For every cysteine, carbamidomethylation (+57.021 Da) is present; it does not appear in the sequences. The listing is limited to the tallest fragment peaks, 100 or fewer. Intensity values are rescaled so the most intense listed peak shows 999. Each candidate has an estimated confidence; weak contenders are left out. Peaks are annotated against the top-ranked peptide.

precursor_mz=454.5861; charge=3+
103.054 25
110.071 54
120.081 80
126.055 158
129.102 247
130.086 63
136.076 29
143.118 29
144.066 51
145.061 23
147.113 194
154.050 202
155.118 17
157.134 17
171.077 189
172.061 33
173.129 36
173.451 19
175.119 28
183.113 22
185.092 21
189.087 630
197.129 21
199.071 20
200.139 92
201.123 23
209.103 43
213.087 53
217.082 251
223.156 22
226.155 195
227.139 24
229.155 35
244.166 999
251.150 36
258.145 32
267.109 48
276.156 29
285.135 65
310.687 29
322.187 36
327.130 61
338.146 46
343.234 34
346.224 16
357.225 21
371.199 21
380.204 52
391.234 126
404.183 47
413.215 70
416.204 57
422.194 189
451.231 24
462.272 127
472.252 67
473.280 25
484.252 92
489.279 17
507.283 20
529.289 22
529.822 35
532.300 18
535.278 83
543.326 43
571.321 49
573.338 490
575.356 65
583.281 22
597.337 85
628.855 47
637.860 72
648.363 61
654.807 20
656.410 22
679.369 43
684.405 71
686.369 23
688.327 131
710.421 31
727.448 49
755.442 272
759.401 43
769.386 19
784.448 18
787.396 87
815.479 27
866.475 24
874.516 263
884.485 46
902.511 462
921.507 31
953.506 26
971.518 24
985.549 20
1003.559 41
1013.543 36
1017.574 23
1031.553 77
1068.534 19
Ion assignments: {"147.113": "y1", "244.166": "y2", "391.234": "y3", "462.272": "y4", "575.356": "y5", "473.280": "y8++", "529.822": "y9++", "573.338": "y10++", "637.860": "y11++", "217.082": "b2", "688.327": "b6", "787.396": "b7", "971.518": "b9", "129.102": "y1-H2O", "130.086": "y1-NH3", "226.155": "y2-H2O", "227.139": "y2-NH3", "628.855": "y11-H2O++", "199.071": "b2-H2O", "769.386": "b7-H2O", "953.506": "b9-H2O", "189.087": "a2", "759.401": "a7", "173.129": "internal-SI-CO", "183.113": "internal-SI-H2O", "201.123": "internal-SI", "357.225": "internal-SIR", "472.252": "internal-SIRD", "120.081": "immonium F"}
Assignment: SESIRDVIAFPK
Certainty: very high, 99%
Calculated mass: 1360.7351 Da; Precursor mass error: +1.0 ppm; Share of listed intensity explained: 50%; Bonds covered: 10 of 11; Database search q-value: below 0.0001; Measured neutral mass: 1360.736 Da; Residues the ladder does not order: R5-D6
Likely co-fragmented peptide: FHHILPDNELLAHEK, 4+, precursor 453.99. Ions: y2 276.156, b2 285.135, y3 413.215, b3 422.194, y4 484.252, b4 535.278, y5 597.337, b5 648.363, y6 710.421, y9 1068.534

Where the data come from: Species in the dataset: Sulfurospirillum multivorans and Sulfurospirillum cavolei NBRC 109482. The sample: material: cells; extract: crude extract, short SDS gel cleanup. The digest was prepared with trypsin. Data were collected with HCD fragmentation on Orbitrap Fusion.